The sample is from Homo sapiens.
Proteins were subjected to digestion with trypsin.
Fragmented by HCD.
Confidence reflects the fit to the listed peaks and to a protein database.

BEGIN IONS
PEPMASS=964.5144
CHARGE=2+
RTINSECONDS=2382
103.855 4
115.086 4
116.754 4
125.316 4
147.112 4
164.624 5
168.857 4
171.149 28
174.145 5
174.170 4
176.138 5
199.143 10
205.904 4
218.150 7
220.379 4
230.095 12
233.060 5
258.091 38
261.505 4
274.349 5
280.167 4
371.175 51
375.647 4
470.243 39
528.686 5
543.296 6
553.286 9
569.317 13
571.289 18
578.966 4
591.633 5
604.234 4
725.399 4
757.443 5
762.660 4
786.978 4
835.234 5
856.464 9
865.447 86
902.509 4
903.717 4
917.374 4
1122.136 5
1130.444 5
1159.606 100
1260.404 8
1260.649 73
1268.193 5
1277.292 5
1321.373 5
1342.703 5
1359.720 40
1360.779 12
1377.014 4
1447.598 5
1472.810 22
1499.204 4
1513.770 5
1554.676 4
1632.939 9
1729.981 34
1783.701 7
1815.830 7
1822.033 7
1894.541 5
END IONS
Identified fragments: y1 +K at 147.112 | y2 +A at 218.150 | y11 at 1159.606 | y12 +T at 1260.649 | y13 +V at 1359.720 | y14 +L at 1472.810 | y16++ +PC(cam) at 865.447 | b2 +VV at 199.143 | b5 +PC(cam)L at 569.317 | y13-NH3 at 1342.703 | a2 at 171.149 | internal-PC(cam)-CO at 230.095 | internal-PC(cam) at 258.091 | internal-PC(cam)L at 371.175 | internal-VPC(cam)L at 470.243 | internal-PC(cam)LVT at 571.289
Peptide matches:
1. VVPC(cam)LVTPVTGRENSTAK (90%)
Chemical formula: C82H142N24O27S | Calculated monoisotopic mass: 1927.0197 Da | Mass error: -2.8 ppm | Matched intensity: 66% | Bond coverage: 7 of 17 | Taxon: Homo sapiens | Neutral mass: 1927.014 Da